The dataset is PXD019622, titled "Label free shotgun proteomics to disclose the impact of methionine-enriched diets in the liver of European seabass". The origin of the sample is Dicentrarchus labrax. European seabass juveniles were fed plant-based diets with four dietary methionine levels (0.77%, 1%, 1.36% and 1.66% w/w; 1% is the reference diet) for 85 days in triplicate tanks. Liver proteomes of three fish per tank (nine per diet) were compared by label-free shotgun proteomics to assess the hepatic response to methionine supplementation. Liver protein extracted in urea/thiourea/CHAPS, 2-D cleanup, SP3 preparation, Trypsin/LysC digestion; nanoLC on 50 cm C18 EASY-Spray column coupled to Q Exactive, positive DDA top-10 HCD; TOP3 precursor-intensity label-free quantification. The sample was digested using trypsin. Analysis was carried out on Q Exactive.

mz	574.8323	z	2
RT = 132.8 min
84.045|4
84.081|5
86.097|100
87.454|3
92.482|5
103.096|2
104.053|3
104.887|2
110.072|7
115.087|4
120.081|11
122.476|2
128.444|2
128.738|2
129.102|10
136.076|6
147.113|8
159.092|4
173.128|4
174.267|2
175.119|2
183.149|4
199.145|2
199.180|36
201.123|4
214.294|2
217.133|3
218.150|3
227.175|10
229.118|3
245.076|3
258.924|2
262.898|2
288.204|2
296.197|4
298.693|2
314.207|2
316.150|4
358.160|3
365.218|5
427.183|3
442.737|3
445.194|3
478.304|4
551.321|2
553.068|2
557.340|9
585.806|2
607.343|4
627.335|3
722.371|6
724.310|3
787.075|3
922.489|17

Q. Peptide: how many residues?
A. The peptide has 10 residues.

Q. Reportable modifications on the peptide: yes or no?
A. No modification to report.

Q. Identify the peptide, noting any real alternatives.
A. LLSLDELFAK (0.99)

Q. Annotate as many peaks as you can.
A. 84.045 (imm. E-18) | 84.081 (imm. K-17) | 86.097 (imm. L/I) | 120.081 (imm. F) | 129.102 (y1-18) | 147.113 (y1) | 199.180 (a2) | 201.123 (y2-17) | 218.150 (y2) | 227.175 (b2) | 229.118 (internal LD) | 245.076 (internal DE) | 296.197 (b3-18) | 314.207 (b3) | 316.150 (internal SLD) | 358.160 (internal LDE) | 365.218 (y3) | 445.194 (internal SLDE) | 478.304 (y4) | 607.343 (y5) | 722.371 (y6) | 922.489 (y8)

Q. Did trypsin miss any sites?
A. Missed cleavages: none.

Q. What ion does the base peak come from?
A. The peak at m/z 86.097 belongs to imm. L/I, i.e. the immonium ion of leucine or isoleucine.

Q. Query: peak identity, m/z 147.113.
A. What appears at m/z 147.113 is y1, namely the last residue (K), charge 1+.

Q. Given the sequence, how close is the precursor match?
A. Calculated m/z 574.8317 implies an error of +1.0 ppm.